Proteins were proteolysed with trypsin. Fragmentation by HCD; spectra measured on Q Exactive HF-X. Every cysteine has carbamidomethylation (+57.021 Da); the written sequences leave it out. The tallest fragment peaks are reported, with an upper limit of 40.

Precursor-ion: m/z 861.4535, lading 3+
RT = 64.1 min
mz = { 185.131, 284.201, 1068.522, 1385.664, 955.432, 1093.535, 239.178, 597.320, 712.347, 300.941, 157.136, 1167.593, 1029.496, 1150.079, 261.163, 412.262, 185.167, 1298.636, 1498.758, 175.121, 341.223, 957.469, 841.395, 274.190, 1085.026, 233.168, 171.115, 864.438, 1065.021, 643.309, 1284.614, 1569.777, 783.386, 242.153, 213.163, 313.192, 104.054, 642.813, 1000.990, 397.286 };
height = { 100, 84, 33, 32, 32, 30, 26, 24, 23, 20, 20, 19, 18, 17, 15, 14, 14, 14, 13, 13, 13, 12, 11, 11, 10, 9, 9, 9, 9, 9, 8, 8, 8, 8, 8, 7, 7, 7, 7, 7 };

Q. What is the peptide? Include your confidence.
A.
- IAVLGAGSWGTALSMVLNEN(+0.98)GHEVR, near certain

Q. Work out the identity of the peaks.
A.
y1	175.121
y2	274.190
y5	597.320
y6	712.347
y7	841.395
y8	955.432
y9	1068.522
y10	1167.593
y11	1298.636
y12	1385.664
y13	1498.758
y14	1569.777
y16++	864.438
y17++	957.469
y18++	1000.990
y19++	1029.496
y20++	1065.021
y21++	1093.535
y22++	1150.079
b2	185.131
b3	284.201
b4	397.286
y21-NH3++	1085.026
a2	157.136
int. AV	171.115
int. VL-CO	185.167
int. VL	213.163
int. LGA	242.153
int. AVLG	341.223
M immonium	104.054

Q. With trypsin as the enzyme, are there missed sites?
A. None present.